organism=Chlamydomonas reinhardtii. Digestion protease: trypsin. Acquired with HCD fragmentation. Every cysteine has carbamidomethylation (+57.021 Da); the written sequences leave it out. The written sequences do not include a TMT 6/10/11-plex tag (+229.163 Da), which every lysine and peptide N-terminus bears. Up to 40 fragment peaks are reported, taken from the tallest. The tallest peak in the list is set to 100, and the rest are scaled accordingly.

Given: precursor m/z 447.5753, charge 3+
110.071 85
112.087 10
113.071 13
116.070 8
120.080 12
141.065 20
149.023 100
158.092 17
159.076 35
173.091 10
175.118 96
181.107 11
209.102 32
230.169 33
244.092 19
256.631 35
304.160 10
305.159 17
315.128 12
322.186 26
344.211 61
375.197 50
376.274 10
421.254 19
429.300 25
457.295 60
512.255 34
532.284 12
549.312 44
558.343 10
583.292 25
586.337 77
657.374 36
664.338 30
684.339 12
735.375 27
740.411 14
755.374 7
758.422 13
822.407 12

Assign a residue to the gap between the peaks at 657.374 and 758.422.
It works out to 101.048, which fits threonine (T) (residue mass 101.048).

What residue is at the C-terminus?
Arginine [R].

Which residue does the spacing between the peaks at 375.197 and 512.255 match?
Peak-to-peak difference 137.058; matches histidine (H), residue mass 137.059.

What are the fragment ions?
mz,ion
175.12,y1
110.07,H immonium
586.34,b3
344.21,b1
457.30,b2
375.20,y3
657.37,b4
256.63,y4 2+
512.26,y4
230.17,intact tag
209.10,internal AH
429.30,a2
583.29,y5
158.09,y1-NH3
740.41,b5-H2O
758.42,b5
684.34,y6
181.11,internal AH-CO
112.09,R-NH3 immonium
558.34,a3
173.09,internal AT
304.16,y2
755.37,y7

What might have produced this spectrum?
NLEATAHAER (prob. 99%)

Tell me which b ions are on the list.
b1, b2, b3, b4 and b5.

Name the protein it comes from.
Uncharacterized protein (CHLRE_01g052150v5, A0A2K3E846), residues 44 to 53.